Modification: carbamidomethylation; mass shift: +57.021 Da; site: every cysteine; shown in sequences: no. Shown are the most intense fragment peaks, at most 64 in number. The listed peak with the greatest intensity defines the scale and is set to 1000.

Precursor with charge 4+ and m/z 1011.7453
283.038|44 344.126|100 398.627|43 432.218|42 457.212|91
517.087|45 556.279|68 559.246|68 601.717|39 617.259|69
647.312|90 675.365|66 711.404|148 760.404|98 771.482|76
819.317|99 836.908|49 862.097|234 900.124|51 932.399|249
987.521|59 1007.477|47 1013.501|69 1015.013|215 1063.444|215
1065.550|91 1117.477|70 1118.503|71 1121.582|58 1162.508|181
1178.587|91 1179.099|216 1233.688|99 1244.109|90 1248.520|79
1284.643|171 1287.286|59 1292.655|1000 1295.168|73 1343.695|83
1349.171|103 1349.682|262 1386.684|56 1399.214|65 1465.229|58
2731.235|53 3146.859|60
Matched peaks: 344.126 [int PMD], 457.212 [int LPMD], 556.279 [int PMDLV], 559.246 [b5], 617.259 [int PEFNE], 647.312 [y5], 760.404 [y6], 862.097 [y23 3+], 987.521 [y8], 1007.477 [precursor-NH3 4+], 1015.013 [y18 2+], 1117.477 [b10], 1178.587 [y21 2+], 1179.099 [y21 2+ M+1], 1244.109 [y22 2+], 1248.520 [b11], 1292.655 [y23 2+], 1343.695 [y12], 1349.171 [y24 2+], 1349.682 [y24 2+ M+1]
Candidates, best first:
* ANPEFNESDIMVLPMDLVNFSTHVGLADQVISHFEK: 90%
Modifications: none
Precursor mass error: +1.9 ppm
Share of listed intensity explained: 57%
Protein match: Dehydrogenase/reductase SDR family member 7 (NEMVEDRAFT_v1g130181, A7SSS1)
Species: Nematostella vectensis
Observed mass: 4042.952 Da
Order not fixed by the main ion series: A1-F5, N6-I10, D16-V18, N19-V24, G25-D28, Q29-V30, S32-K36

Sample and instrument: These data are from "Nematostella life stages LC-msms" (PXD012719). Organism(s): Nematostella vectensis. Protease for the digest: trypsin. The measurements used Q Exactive as the mass spectrometer and HCD for fragmentation.